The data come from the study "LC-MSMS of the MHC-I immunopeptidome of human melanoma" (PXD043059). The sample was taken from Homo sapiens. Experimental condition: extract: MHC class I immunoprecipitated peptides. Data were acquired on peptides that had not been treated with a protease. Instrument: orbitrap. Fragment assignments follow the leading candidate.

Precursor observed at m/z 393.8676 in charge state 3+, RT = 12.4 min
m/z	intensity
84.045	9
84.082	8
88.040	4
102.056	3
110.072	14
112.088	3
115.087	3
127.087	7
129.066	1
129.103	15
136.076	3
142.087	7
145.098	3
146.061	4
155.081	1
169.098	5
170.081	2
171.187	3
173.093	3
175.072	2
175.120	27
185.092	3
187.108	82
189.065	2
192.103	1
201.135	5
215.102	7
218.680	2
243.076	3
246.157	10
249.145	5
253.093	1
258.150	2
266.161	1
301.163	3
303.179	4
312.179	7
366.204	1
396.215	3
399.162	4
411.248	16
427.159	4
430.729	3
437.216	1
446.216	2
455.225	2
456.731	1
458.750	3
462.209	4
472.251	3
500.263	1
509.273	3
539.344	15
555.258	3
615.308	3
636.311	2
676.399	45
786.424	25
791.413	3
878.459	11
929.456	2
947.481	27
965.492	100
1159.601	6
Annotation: K-NH3 immonium at 84.082, a1 at 88.040, H immonium at 110.072, R-NH3 immonium at 112.088, SS internal at 175.072, y1 at 175.120, a2 at 187.108, b2 at 215.102, DH internal at 253.093, HK internal at 266.161, y2 at 312.179, y6^2 at 396.215, y3 at 411.248, SSDH internal at 427.159, y7-H2O^2 at 430.729, y4 at 539.344, y5 at 676.399, y6 at 791.413, y7 at 878.459, y8-H2O at 947.481, y8 at 965.492
Peptide candidates:
1) DVSSDHKVHR (99%)
PTMs: none
Formula: C48H78N18O17
Calculated mass: 1178.5792 Da
Protein match: ATR-interacting protein (ATRIP, Q8WXE1)
Location: 80-89
Organism: Homo sapiens
Stretches of unproven order: D1-V2